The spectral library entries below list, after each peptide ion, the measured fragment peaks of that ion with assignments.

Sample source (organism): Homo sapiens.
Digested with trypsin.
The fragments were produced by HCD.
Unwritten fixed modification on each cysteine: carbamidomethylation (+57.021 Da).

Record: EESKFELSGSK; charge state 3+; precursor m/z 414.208
86.097 100 imm. L/I
88.040 18
101.071 9
102.055 23 a(1)
104.053 14
110.072 8
120.081 24 imm. F
129.102 52 y(1)-H2O
130.086 13 y(1)-NH3
136.076 7
147.113 31 y(1)
173.129 8 int LS-CO
175.119 7
195.076 6
201.124 8 int LS
207.113 22
216.134 17 y(2)-H2O
234.145 13 y(2)
241.081 9 b(2)-H2O
276.155 15
291.166 13 y(3)
336.155 6
370.123 6
378.199 43 y(4)
389.239 20
397.208 13
397.703 9
406.212 24
409.231 11
456.210 7 b(4)-H2O
491.283 17 y(5)
491.763 8 y(9)++
513.349 11
591.317 12
603.277 9 b(5)-H2O
625.283 10
712.314 16
714.412 11
732.318 16 b(6)-H2O
767.395 8 y(7)
Match confidence: confident, 99%

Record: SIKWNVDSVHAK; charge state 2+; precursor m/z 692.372
110.072 6 imm. H
129.102 100 y(1)-H2O
129.112 4
136.076 4
147.113 12 y(1)
173.128 30 a(2)
201.123 5 b(2)
209.103 11 int HA
218.149 12 y(2)
249.159 16
277.155 14
329.216 4 b(3)
355.208 21 y(3)
419.264 5
515.299 23 b(4)
541.309 12 y(5)
554.778 4
583.805 6 b(10)++
592.314 81 y(10)++
611.315 4
629.342 5 b(5)
644.315 13
656.334 14 y(6)
673.333 5
683.863 5 precursor-NH3++
690.349 4
755.406 14 y(7)
761.385 12
833.410 5
869.442 54 y(8)
891.434 4
908.457 12
909.428 12
1007.500 4
1029.536 4 b(9)
1037.509 15 y(9)-H2O
1055.529 90 y(9)
1108.537 18
1166.580 9 b(10)
1183.620 17 y(10)
Match confidence: confident, 99%